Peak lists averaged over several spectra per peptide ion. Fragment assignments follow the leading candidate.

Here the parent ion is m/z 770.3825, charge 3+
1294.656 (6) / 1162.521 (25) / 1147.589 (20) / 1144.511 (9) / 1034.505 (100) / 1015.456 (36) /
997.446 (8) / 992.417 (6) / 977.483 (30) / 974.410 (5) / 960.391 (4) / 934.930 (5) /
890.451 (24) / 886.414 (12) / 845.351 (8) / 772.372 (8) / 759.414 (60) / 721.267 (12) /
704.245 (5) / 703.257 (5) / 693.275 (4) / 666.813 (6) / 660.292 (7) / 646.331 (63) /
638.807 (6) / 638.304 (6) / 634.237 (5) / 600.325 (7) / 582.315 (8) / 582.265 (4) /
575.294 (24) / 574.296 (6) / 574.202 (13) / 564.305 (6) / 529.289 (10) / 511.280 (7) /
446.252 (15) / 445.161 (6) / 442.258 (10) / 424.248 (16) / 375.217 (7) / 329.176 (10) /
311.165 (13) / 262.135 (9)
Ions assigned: 262.14 (y2 +DK), 375.22 (y3 +I), 446.25 (y4 +A), 575.29 (y5 +E), 646.33 (y6 +A), 759.41 (y7 +I), 890.45 (y8 +M), 977.48 (y9 +S), 1034.51 (y10 +G), 1147.59 (y11 +I), 574.30 (y11(2+)), 1294.66 (y12 +F), 329.18 (b4), 442.26 (b5 +I), 529.29 (b6 +S), 600.33 (b7 +A), 886.41 (b10 +GND), 1015.46 (b11 +E), 1162.52 (b12 +F), 311.17 (b4-H2O), 424.25 (b5-H2O), 511.28 (b6-H2O), 582.32 (b7-H2O), 997.45 (b11-H2O), 1144.51 (b12-H2O)
ID: AVASISAGNDEFIGSMIAEAIDK (99%)
PTMs: none | Formula: C99H161N25O36S | Calculated mass: 2308.1257 Da | Explained intensity: 81% | Order not shown by the fragments: A1-S4, G8-D10, D22-K23

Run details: Biological source: Zea mays. The technique used to fragment the peptides was CID.